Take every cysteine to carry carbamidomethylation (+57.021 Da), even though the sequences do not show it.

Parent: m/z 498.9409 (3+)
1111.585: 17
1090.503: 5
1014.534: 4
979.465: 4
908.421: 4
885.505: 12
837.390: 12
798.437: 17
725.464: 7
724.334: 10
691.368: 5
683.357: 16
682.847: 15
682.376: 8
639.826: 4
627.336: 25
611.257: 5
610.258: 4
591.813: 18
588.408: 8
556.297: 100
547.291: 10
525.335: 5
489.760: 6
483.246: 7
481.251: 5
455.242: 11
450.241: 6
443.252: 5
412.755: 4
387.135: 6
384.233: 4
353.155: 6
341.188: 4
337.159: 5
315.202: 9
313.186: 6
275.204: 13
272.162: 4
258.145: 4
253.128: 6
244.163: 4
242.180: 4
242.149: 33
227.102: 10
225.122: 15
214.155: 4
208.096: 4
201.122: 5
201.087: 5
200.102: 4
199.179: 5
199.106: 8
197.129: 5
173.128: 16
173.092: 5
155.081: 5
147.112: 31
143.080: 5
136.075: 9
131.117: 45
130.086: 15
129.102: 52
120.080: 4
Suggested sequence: LQAAPECHSLLKK
Probability correct: 99%
Other possibilities: -
PTMs: only the fixed ones
Formula: C65H111N19O19S
Monoisotopic mass: 1493.8024 Da
Precursor mass error: -1.0 ppm
Explained intensity: 62%
Backbone bonds with an ion: 10 of 12
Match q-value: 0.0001
Taxon: Caenorhabditis elegans
Peak assignments:
1111.585: 17 y(9)
1090.503: 5 b(10)-NH3
1014.534: 4 y(8)
979.465: 4 n/a
908.421: 4 n/a
885.505: 12 y(7)
837.390: 12 n/a
798.437: 17 n/a
725.464: 7 y(6)
724.334: 10 n/a
691.368: 5 y(12)^2
683.357: 16 n/a
682.847: 15 y(12)-NH3^2
682.376: 8 n/a
639.826: 4 n/a
627.336: 25 y(11)^2
611.257: 5 n/a
610.258: 4 n/a
591.813: 18 y(10)^2
588.408: 8 y(5)
556.297: 100 y(9)^2
547.291: 10 y(9)-H2O^2
525.335: 5 n/a
489.760: 6 n/a
483.246: 7 n/a
481.251: 5 n/a
455.242: 11 n/a
450.241: 6 n/a
443.252: 5 y(7)^2
412.755: 4 n/a
387.135: 6 n/a
384.233: 4 n/a
353.155: 6 n/a
341.188: 4 n/a
337.159: 5 n/a
315.202: 9 n/a
313.186: 6 b(3)
275.204: 13 y(2)
272.162: 4 n/a
258.145: 4 n/a
253.128: 6 n/a
244.163: 4 n/a
242.180: 4 n/a
242.149: 33 b(2)
227.102: 10 PE internal
225.122: 15 b(2)-NH3
214.155: 4 a(2)
208.096: 4 n/a
201.122: 5 SL internal
201.087: 5 n/a
200.102: 4 QA internal
199.179: 5 n/a
199.106: 8 PE-CO internal
197.129: 5 n/a
173.128: 16 SL-CO internal
173.092: 5 n/a
155.081: 5 n/a
147.112: 31 y(1)
143.080: 5 AA internal
136.075: 9 n/a
131.117: 45 n/a
130.086: 15 y(1)-NH3
129.102: 52 y(1)-H2O
120.080: 4 n/a

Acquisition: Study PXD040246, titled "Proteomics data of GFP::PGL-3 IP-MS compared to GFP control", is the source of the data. The sample derives from Caenorhabditis elegans. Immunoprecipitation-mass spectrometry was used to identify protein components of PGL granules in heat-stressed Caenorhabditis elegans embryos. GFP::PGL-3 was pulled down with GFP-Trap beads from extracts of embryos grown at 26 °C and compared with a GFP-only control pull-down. The sample: material: embryos; treatment: heat stress (26 °C); extract: GFP-Trap immunoprecipitation. Cleavage enzyme: trypsin. Fragmentation was carried out by HCD, with Orbitrap Exploris 480 as the instrument.